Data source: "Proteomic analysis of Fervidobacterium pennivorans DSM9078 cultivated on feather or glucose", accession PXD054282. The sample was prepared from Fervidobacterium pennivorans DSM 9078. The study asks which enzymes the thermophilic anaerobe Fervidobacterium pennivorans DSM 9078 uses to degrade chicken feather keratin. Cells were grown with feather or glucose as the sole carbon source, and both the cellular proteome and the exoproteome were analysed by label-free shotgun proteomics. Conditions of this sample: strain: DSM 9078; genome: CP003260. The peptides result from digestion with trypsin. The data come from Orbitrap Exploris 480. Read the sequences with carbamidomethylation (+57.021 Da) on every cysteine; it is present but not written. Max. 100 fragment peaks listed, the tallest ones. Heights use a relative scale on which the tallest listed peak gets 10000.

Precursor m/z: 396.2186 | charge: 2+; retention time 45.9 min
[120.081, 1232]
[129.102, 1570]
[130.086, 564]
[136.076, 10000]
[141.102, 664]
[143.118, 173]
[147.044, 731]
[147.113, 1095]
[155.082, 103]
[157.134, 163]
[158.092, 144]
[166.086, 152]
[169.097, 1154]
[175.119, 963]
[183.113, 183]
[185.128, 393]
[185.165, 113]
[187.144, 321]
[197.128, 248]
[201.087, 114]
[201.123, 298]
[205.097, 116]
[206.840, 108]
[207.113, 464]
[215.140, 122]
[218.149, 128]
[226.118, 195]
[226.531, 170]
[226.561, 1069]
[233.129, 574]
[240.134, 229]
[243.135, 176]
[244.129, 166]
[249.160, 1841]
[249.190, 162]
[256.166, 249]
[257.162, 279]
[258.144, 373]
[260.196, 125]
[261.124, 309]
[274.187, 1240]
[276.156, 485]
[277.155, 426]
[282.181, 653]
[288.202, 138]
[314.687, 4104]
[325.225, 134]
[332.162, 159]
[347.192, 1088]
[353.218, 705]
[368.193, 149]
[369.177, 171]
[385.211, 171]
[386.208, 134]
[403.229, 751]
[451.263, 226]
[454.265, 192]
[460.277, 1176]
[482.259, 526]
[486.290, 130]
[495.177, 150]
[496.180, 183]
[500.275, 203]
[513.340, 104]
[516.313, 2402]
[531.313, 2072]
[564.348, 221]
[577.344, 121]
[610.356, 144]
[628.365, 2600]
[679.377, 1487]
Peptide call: YPALAEK
How sure: 99%
Chemical formula: C37H58N8O11 | Explained intensity: 63% | Bonds covered: 6 of 6 | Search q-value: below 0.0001 | Protein: ABC-type dipeptide transport system, periplasmic component (Ferpe_1837, H9UEE5) | Location: 80-86 | Precursor neutral mass: 790.423 Da | Termini: one end was not made by the enzyme
Interpreted peaks:
| m/z | ion |
|---|---|
| 129.102 | y1-H2O |
| 130.086 | y1-NH3 |
| 136.076 | Imm-Y |
| 141.102 | internal PA-CO |
| 147.113 | y1 |
| 157.134 | internal AL-CO |
| 169.097 | internal PA |
| 185.128 | internal AL |
| 201.087 | internal AE |
| 233.129 | a2 |
| 256.166 | internal ALA |
| 258.144 | y2-H2O |
| 261.124 | b2 |
| 276.156 | y2 |
| 282.181 | internal PAL |
| 314.687 | y6^2+ |
| 332.162 | b3 |
| 347.192 | y3 |
| 353.218 | internal PALA |
| 385.211 | internal ALAE |
| 460.277 | y4 |
| 482.259 | internal PALAE |
| 531.313 | y5 |
| 610.356 | y6-H2O |
| 628.365 | y6 |